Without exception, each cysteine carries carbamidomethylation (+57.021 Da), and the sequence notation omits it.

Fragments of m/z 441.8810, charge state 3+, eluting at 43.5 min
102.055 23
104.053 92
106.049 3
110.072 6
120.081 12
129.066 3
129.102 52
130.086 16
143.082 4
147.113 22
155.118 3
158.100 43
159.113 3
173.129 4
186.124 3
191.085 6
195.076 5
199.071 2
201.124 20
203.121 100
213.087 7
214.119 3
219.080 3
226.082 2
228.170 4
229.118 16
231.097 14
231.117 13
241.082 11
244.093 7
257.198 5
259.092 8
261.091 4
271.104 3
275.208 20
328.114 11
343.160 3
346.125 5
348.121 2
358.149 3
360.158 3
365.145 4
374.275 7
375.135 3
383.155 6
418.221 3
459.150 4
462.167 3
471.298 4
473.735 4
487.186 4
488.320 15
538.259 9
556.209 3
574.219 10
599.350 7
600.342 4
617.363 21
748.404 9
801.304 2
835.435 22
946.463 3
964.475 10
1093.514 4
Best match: MVEESMENVKK
Match probability: 99%
Modifications: none; Calculated mass: 1322.6210 Da; Precursor mass error: +0.1 ppm; Matched intensity: 82%; Cleavages seen: 9 of 10; Taxon: Leishmania tarentolae; Neutral mass: 1322.621 Da; Order not fixed by the main ion series: M1-V2
Peak labels: {"102.055": "imm. E", "104.053": "imm. M", "129.102": "y1-H2O", "130.086": "y1-NH3", "147.113": "y1", "186.124": "int(NV-CO)", "191.085": "int(SM-CO)", "201.124": "int(VE-CO)", "203.121": "a2", "214.119": "int(NV)", "219.080": "int(SM)", "226.082": "int(EN-H2O)", "228.170": "int(VK)", "229.118": "int(VE)", "231.097": "int(EE-CO)", "231.117": "b2", "241.082": "int(EE-H2O)", "244.093": "int(EN)", "257.198": "y2-H2O", "259.092": "int(EE)", "261.091": "int(ME)", "275.208": "y2", "328.114": "int(EES-H2O)", "343.160": "int(ENV)", "346.125": "int(EES)", "348.121": "int(ESM)", "360.158": "b3", "374.275": "y3", "375.135": "int(MEN)", "418.221": "y7²⁺", "462.167": "int(SMEN)", "471.298": "y4-NH3", "473.735": "y8-H2O²⁺", "488.320": "y4", "538.259": "y9-H2O²⁺", "599.350": "y5-H2O", "600.342": "y5-NH3", "617.363": "y5", "748.404": "y6", "835.435": "y7", "946.463": "y8-H2O", "964.475": "y8", "1093.514": "y9"}

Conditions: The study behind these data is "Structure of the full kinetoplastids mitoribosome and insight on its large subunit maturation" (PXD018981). The study's record names Leishmania tarentolae and Trypanosoma cruzi cruzi. Digestion enzyme: trypsin. Analysis was carried out on Q Exactive.